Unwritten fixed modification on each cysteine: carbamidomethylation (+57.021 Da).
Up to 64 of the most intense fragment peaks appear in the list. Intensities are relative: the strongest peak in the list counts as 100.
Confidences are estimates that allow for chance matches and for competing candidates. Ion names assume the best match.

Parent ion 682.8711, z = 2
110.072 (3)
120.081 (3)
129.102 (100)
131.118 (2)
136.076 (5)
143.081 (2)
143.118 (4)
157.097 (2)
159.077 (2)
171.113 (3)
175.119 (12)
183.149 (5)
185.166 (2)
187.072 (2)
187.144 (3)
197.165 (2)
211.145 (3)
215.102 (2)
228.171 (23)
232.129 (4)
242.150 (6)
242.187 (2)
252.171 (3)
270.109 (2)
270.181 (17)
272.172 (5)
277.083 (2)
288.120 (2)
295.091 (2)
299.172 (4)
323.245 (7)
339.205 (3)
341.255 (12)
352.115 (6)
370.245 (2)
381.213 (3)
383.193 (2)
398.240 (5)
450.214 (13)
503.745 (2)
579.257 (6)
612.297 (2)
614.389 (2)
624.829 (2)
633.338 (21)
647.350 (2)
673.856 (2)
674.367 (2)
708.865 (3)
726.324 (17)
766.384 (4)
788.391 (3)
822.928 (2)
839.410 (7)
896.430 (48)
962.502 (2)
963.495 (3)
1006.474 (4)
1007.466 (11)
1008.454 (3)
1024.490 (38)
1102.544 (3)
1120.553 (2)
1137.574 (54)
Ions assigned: y10+ at 1137.57, y8+ at 896.43, y9+ at 1024.49, b2+ at 228.17, y11++ at 633.34, y6+ at 726.32, y4+ at 450.21, b3+ at 341.26, y1+ at 175.12, y9-NH3+ at 1007.47, y7+ at 839.41, b3-H2O+ at 323.25, LQ internal at 242.15, y5+ at 579.26, GL-CO internal at 143.12, y9-H2O+ at 1006.47, LQG internal at 299.17, immonium F at 120.08, b2-NH3+ at 211.15, GL internal at 171.11, EG internal at 187.07, y10-NH3+ at 1120.55, y9-H2O++ at 503.75, y11-NH3++ at 624.83, KLQ internal at 370.25, KL internal at 242.19, EG-CO internal at 159.08
Peptide matches:
* VKLQGLFEGSMR (0.99)
Bonds covered: 9 of 11; Order taken from the database: G9-M11

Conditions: Taxon: Frankia alni ACN14a. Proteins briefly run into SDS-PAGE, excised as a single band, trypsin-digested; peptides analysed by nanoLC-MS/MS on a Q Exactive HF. The sample: strain: ACN14a. The digest was prepared with trypsin.